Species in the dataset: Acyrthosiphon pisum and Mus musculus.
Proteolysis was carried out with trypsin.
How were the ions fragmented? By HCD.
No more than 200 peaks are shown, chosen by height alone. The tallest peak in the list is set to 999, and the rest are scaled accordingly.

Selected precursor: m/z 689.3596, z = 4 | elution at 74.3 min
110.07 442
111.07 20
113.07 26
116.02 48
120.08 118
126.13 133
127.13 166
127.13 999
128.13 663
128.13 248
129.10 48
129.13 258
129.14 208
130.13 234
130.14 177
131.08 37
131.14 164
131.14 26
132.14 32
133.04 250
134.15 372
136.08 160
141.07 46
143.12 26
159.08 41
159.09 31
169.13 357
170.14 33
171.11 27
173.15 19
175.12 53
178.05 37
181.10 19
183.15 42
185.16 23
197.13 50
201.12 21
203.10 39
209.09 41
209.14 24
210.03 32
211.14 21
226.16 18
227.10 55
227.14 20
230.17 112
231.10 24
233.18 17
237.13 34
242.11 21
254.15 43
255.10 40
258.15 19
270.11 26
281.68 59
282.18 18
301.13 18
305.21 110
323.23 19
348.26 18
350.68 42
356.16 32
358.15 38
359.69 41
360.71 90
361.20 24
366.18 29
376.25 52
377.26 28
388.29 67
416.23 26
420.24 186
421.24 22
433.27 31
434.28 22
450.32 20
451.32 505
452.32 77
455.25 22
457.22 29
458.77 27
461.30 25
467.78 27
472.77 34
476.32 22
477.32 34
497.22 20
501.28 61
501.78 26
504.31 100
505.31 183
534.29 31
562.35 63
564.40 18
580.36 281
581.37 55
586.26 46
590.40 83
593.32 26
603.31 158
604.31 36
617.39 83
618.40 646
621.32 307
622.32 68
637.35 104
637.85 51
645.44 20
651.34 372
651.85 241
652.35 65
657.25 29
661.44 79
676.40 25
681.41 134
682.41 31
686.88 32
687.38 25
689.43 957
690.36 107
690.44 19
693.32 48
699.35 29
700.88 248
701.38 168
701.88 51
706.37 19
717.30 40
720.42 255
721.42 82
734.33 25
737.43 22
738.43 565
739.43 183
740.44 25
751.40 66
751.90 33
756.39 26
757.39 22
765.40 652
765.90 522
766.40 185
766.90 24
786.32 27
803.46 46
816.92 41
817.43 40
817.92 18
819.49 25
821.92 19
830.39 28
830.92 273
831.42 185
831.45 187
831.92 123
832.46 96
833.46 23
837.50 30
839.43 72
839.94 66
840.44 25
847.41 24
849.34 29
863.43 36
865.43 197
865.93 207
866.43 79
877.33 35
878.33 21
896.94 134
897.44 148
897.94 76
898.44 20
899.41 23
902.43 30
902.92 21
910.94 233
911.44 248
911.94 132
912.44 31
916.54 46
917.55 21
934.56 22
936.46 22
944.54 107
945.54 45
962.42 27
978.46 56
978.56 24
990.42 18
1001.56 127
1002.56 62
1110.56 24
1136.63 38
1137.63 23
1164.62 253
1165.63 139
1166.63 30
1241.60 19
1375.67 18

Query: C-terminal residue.
It is lysine (K).

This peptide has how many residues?
It has 20 residues.

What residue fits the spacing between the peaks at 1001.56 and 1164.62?
gap=163.06; residue=tyrosine (Y); residue mass=163.06

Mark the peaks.
451.32 is y1 +K(tmtpro), 226.16 is y1^2, 580.36 is y2 +E, 681.41 is y3 +T, 738.43 is y4 +G, 837.50 is y5 +V, 934.56 is y6 +P, 467.78 is y6^2, 420.24 is b1 +(tmtpro)-N(deam), 534.29 is b3 +GG, 621.32 is b4 +S, 831.45 is b6 +PI, 944.54 is b7 +I, 1001.56 is b8 +G, 1164.62 is b9 +Y, 651.34 is b10^2 +H, 700.88 is b11^2 +V, 765.40 is b12^2 +E, 830.92 is b13^2 +M, 910.94 is b14^2 +C(cam), 562.35 is y2-H2O, 281.68 is y2-H2O^2, 720.42 is y4-H2O, 360.71 is y4-H2O^2, 819.49 is y5-H2O, 916.54 is y6-H2O, 458.77 is y6-H2O^2, 896.94 is y13-H2O^2, 603.31 is b4-H2O, 756.39 is b12-H2O^2, 821.92 is b13-H2O^2, 902.43 is b14-NH3^2, 593.32 is a4, 803.46 is a6, 1136.63 is a9, 131.08 is int(GT-CO), 141.07 is int(GT-H2O), 143.12 is int(IG-CO), 159.08 is int(GT), 169.13 is int(PV-CO), 171.11 is int(IG), 183.15 is int(PI-CO), 197.13 is int(PV), 203.10 is int(TE-CO), 209.14 is int(HV-CO), 211.14 is int(PI), 231.10 is int(TE), 237.13 is int(HV), 242.11 is int(GSP), 254.15 is int(PVG), 258.15 is int(VGT), 301.13 is int(YH), 358.15 is int(GYH), 366.18 is int(HVE), 457.22 is int(GYHV), 497.22 is int(HVEM), 110.07 is Imm-H, 133.04 is Imm-C(cam), 136.08 is Imm-Y, 305.21 is cleaved tag, 126.13 is reporter ion, 127.13 is reporter ion, 127.13 is reporter ion, 128.13 is reporter ion, 128.13 is reporter ion, 129.13 is reporter ion, 129.14 is reporter ion, 130.13 is reporter ion, 130.14 is reporter ion, 131.14 is reporter ion, 131.14 is reporter ion, 132.14 is reporter ion, 134.15 is reporter ion, 111.07 is Imm-H 13C, 170.14 is int(PV-CO) 13C, 282.18 is y2-H2O^2 13C, 421.24 is b1 13C, 452.32 is y1 13C, 581.37 is y2 13C, 604.31 is b4-H2O 13C, 622.32 is b4 13C, 651.85 is b10^2 13C, 652.35 is b10^2 13C2, 682.41 is y3 13C, 701.38 is b11^2 13C, 701.88 is b11^2 13C2, 721.42 is y4-H2O 13C, 739.43 is y4 13C, 740.44 is y4 13C2, 765.90 is b12^2 13C, 766.40 is b12^2 13C2, 766.90 is b12^2 13C3, 831.42 is b13^2 13C, 831.92 is b13^2 13C2, 832.46 is b6 13C, 833.46 is b6 13C2, 897.44 is y13-H2O^2 13C, 897.94 is y13-H2O^2 13C2, 898.44 is y13-H2O^2 13C3, 902.92 is b14-NH3^2 13C, 911.44 is b14^2 13C, 911.94 is b14^2 13C2, 912.44 is b14^2 13C3, 917.55 is y6-H2O 13C, 945.54 is b7 13C, 1002.56 is b8 13C, 1137.63 is a9 13C, 1165.63 is b9 13C, 1166.63 is b9 13C2

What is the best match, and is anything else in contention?
(tmtpro)-N(deam)GGSPIIGYHVEMC(cam)PVGTEK(tmtpro) - 0.99

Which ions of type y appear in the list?
y1, y2, y3, y4, y5 and y6.

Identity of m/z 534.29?
The signal at m/z 534.29 is annotated b3: the first 3 residues (NGG), charge 1+.

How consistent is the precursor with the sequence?
The calculated m/z equals 689.3576; accordingly, the error equals +2.9 ppm.

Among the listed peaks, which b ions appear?
b1, b3, b4, b6, b7, b8, b9, b10, b11, b12, b13 and b14.